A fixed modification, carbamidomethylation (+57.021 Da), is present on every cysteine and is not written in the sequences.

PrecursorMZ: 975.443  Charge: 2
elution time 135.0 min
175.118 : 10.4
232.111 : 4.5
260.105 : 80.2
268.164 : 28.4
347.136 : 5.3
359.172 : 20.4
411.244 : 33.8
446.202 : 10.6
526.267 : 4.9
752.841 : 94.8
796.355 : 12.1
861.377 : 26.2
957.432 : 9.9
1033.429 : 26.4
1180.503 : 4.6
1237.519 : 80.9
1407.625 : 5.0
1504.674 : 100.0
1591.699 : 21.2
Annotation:
  175.118 y_1 +R
  411.244 y_3 +HV
  526.267 y_4 +D
  861.377 y_7 +YGD
  1033.429 y_9 +GD
  1180.503 y_10 +F
  1237.519 y_11 +G
  1407.625 y_13 +GI
  1504.674 y_14 +P
  752.841 y_14²⁺
  1591.699 y_15 +S
  796.355 y_15²⁺
  260.105 b_2 +VC
  359.172 b_3 +V
  446.202 b_4 +S
  232.111 a_2
  268.164 internal-PGI
  347.136 internal-CVS
Top candidate: VCVSPGIGFGDYGDDHVR
Chance of being right: 99%
Modified residues: only the fixed ones
Formula: C84H124N24O28S
Matched intensity: 98%
Bonds covered: 11 of 17
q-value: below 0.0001
Species: Pseudomonas putida
Neutral mass: 1948.871 Da
Residues whose order the peaks leave open: V1-C2, G6-I7, G10-D11, Y12-D14, H16-V17

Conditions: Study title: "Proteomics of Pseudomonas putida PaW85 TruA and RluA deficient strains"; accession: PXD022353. The sample was sourced from Pseudomonas putida KT2440. Sample details: strain: PaW85 (KT2440 isogenic); material: whole cells; genotype: rluA deletion; medium: M9 glucose + casamino acids; time: mid-log phase. Digest: trypsin. Instrument used: LTQ Orbitrap XL.